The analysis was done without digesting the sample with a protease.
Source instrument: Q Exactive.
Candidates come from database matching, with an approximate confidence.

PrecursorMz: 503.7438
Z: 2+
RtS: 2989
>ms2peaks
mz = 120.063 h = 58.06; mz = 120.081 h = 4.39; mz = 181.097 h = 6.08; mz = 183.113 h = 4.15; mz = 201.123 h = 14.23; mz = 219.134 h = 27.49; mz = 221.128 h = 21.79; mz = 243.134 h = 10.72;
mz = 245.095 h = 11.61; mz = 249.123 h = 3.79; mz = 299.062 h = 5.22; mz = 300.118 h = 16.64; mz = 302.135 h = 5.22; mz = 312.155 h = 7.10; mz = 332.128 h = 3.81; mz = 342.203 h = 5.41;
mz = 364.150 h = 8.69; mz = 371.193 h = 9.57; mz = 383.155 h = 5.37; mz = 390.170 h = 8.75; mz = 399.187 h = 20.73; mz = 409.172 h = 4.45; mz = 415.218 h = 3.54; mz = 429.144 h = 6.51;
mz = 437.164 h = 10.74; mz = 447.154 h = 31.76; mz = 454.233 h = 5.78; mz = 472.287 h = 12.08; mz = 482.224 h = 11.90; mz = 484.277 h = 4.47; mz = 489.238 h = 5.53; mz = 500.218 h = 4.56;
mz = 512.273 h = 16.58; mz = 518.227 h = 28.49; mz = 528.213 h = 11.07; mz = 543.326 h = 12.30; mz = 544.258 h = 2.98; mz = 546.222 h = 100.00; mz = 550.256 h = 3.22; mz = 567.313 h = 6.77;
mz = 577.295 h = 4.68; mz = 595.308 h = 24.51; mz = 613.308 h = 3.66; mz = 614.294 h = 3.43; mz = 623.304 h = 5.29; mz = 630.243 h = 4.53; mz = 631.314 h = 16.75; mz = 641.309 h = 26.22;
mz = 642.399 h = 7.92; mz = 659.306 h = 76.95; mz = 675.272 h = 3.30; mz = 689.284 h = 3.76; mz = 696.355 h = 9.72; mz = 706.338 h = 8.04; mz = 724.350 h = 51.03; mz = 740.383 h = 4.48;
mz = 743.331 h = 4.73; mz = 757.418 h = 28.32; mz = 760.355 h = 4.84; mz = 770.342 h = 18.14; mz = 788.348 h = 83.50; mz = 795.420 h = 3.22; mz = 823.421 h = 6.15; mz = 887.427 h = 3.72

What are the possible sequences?
M(ox)PSDVLEVT (99%)

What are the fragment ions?
  120.06 y(1)
  181.10 b(2)-CH4SO
  201.12 y(2)-H2O
  219.13 y(2)
  243.13 internal-LE
  245.10 b(2)
  300.12 internal-PSD
  302.14 internal-SDV
  332.13 b(3)
  342.20 internal-VLE
  383.16 b(4)-CH4SO
  399.19 internal-PSDV
  415.22 internal-SDVL
  429.14 b(4)-H2O
  447.15 b(4)
  482.22 b(5)-CH4SO
  512.27 internal-PSDVL
  518.23 a(5)
  528.21 b(5)-H2O
  546.22 b(5)
  595.31 b(6)-CH4SO
  631.31 a(6)
  641.31 internal-PSDVLE
  659.31 b(6)
  724.35 b(7)-CH4SO
  760.36 a(7)
  770.34 b(7)-H2O
  788.35 b(7)
  823.42 b(8)-CH4SO
Likely also present: TFDVAPSRL (2+), giving b(2) 249.12, b(3) 364.15, y(4) 472.29, y(5) 543.33, y(7) 757.42